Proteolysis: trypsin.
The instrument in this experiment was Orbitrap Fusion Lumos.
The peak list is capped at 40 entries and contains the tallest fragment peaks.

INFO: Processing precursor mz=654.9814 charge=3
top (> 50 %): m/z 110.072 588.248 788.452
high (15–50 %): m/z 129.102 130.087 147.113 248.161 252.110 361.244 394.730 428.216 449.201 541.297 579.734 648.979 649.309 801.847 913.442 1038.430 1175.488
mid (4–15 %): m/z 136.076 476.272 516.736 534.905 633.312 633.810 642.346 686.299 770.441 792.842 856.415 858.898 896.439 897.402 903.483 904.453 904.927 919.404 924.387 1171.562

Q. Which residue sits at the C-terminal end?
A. K, lysine.

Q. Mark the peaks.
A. y1 147.113, y2 248.161, y3 361.244, y4 476.272, y7 788.452, y7++ 394.730, y8 903.483, y14++ 856.415, y15++ 913.442, b2 252.110, b5 686.299, b7 897.402, b7++ 449.201, b9 1175.488, b9++ 588.248, b13++ 801.847, y1-H2O 129.102, y1-NH3 130.087, y7-H2O 770.441, y15-NH3++ 904.927, b9-NH3++ 579.734, b13-H2O++ 792.842, prec-H2O+++ 648.979, prec-NH3+++ 649.309, int DPSK 428.216, int PSKDL 541.297, int PSKDLT 642.346, Imm-H 110.072, Imm-Y 136.076

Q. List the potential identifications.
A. HNDRYPNYDPSKDLTK (confidence 0.99)

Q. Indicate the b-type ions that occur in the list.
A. b2, b5, b7, b9 and b13.

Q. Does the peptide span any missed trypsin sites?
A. 2, after R4 and K12.

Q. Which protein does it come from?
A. Uncharacterized protein (VC_A0966, Q9KKY4), residues 12 to 27.

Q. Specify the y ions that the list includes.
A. y1, y2, y3, y4, y7, y8, y14 and y15.